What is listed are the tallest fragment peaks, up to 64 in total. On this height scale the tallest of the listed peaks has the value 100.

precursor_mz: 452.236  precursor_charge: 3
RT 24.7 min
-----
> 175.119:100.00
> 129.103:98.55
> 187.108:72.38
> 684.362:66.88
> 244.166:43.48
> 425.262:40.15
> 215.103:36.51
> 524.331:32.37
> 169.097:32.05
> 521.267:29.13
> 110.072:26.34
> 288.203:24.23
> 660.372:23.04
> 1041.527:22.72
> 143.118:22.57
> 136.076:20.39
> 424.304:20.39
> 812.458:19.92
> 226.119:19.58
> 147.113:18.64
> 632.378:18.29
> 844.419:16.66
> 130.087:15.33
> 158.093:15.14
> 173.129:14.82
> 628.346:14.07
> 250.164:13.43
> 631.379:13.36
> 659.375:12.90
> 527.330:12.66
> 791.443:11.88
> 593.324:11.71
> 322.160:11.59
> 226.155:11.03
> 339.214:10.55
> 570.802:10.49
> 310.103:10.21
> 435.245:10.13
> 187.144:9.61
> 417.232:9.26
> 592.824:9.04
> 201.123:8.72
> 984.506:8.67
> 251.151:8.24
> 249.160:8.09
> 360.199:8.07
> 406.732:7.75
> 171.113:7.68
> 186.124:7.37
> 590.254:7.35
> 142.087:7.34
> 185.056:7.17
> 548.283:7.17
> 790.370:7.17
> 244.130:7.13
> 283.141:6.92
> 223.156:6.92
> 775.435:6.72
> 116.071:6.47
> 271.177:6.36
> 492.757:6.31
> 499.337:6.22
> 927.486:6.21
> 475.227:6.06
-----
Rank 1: VDVGGDKC[+57.0215]VHLR
Match confidence: 99%
Formula: C56H95N19O18S | Calculated mass: 1353.6823 Da | Intensity explained: 46% | Backbone bonds with an ion: 10 of 11 | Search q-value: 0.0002 | Observed mass: 1353.686 Da | Order not shown by the fragments: V1-D2
Fragment ions: 110.072 = Imm-H, 158.093 = y1-NH3, 175.119 = y1, 187.108 = a2, 215.103 = b2, 223.156 = internal HL-CO, 244.130 = internal DK, 251.151 = internal HL, 271.177 = y2-NH3, 288.203 = y2, 406.732 = y6^2, 425.262 = y3, 492.757 = y8^2, 521.267 = y9^2, 524.331 = y4, 570.802 = y10^2, 684.362 = y5, 812.458 = y6, 927.486 = y7, 984.506 = y8, 1041.527 = y9

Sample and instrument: Sample organism: Mus musculus. Recorded for this sample: strain: C57BL/6J; material: isolated lung alveolar type 2 cells; genotype: wild type (WT/CreERT). Digested with trypsin. Data were collected with HCD fragmentation on Q Exactive HF.